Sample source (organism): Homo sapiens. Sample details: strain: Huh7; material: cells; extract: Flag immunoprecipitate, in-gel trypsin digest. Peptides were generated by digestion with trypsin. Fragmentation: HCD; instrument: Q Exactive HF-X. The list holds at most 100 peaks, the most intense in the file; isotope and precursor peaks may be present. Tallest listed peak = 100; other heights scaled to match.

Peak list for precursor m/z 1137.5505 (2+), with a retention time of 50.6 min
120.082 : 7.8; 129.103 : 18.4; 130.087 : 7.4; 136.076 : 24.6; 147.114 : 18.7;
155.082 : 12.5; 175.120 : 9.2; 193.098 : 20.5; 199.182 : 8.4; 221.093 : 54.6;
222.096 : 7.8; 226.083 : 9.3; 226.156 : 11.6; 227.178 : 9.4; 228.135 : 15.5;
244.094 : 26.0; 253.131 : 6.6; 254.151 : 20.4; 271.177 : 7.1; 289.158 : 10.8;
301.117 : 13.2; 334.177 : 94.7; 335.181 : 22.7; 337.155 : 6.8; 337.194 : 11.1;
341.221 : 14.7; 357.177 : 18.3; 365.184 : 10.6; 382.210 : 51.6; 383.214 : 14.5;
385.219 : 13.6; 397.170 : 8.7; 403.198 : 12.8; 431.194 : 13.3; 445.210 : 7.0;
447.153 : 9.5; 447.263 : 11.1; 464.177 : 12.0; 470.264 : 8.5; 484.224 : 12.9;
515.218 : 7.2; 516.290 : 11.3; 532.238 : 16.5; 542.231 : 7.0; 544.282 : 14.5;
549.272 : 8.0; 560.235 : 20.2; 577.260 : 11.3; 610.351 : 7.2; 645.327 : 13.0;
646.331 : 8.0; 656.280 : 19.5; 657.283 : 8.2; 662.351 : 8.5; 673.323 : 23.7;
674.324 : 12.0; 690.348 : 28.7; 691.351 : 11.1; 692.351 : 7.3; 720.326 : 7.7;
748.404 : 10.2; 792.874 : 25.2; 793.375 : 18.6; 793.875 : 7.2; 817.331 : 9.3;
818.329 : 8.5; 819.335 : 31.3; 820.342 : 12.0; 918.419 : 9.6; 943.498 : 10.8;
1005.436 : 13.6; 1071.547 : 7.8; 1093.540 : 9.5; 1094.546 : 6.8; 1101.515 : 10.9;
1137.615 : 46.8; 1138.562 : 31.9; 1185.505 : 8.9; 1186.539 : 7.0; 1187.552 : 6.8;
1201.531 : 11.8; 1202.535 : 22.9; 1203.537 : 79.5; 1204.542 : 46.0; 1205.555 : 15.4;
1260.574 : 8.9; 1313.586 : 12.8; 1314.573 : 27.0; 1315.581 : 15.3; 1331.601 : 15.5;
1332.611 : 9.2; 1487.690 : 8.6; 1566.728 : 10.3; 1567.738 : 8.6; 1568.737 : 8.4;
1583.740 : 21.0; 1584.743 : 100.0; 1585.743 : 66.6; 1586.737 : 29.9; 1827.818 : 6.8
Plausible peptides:
- GYLLNEPGVQPTSVYGDFSCK (high)
Mods: none | Chemical formula: C102H152N24O33S | Taxon: Homo sapiens | Observed mass: 2273.086 Da | Stretches of unproven order: G1-Y2, N5-E6, G8-V9, P11-T12, S13-V14, G16-D17, S19-C20
Ion assignments: 120.082 (Imm-F); 129.103 (y1-H2O); 130.087 (y1-NH3); 136.076 (Imm-Y); 147.114 (y1); 155.082 (int. PG); 193.098 (a2); 199.182 (int. LL-CO); 221.093 (b2); 222.096 (b2 13C); 226.083 (int. NE-H2O); 227.178 (int. LL); 228.135 (int. LN); 244.094 (int. NE); 254.151 (int. PGV); 334.177 (b3); 335.181 (b3 13C); 337.155 (y3); 341.221 (int. LLN); 357.177 (int. LNE); 382.210 (int. PGVQ); 383.214 (int. PGVQ 13C); 447.263 (b4); 470.264 (int. LLNE); 484.224 (y4); 544.282 (b5-NH3); 656.280 (y6); 657.283 (y6 13C); 662.351 (a6); 673.323 (b6-NH3); 674.324 (b6-NH3 13C); 690.348 (b6); 691.351 (b6 13C); 692.351 (b6 13C2); 792.874 (y15++); 793.375 (y15++ 13C); 793.875 (y15++ 13C2); 819.335 (y7); 820.342 (y7 13C); 943.498 (b9); 1005.436 (y9); 1071.547 (b10); 1203.537 (y11); 1204.542 (y11 13C); 1205.555 (y11 13C2); 1313.586 (y12-H2O); 1314.573 (y12-NH3); 1315.581 (y12-NH3 13C); 1331.601 (y12); 1332.611 (y12 13C); 1487.690 (y14); 1566.728 (y15-H2O); 1567.738 (y15-H2O 13C); 1568.737 (y15-H2O 13C2); 1584.743 (y15); 1585.743 (y15 13C); 1586.737 (y15 13C2); 1827.818 (y17)